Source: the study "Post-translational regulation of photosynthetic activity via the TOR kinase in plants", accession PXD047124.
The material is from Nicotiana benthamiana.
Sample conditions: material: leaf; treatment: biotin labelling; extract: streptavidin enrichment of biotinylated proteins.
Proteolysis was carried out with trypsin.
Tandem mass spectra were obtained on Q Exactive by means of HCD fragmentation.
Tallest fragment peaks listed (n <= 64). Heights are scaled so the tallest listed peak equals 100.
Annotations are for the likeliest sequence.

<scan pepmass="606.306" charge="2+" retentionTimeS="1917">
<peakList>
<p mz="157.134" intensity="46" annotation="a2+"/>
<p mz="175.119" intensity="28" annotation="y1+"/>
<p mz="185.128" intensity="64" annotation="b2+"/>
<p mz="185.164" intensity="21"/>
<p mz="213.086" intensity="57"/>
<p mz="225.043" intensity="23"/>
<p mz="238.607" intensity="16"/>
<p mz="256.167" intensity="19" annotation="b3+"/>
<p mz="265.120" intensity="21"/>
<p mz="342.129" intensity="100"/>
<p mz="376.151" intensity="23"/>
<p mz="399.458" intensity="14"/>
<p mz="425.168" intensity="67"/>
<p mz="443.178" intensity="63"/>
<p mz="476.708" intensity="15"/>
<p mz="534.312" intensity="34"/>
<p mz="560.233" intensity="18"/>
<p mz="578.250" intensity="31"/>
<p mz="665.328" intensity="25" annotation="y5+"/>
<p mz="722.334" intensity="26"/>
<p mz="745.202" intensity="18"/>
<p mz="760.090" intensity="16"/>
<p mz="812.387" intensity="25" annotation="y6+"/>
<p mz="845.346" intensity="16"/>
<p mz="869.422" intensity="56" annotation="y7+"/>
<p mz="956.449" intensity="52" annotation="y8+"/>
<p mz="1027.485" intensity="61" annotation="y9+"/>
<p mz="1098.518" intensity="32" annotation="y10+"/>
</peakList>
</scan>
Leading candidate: LAASGFEDFVR
Probability: 0.99
Intensity explained: 41%
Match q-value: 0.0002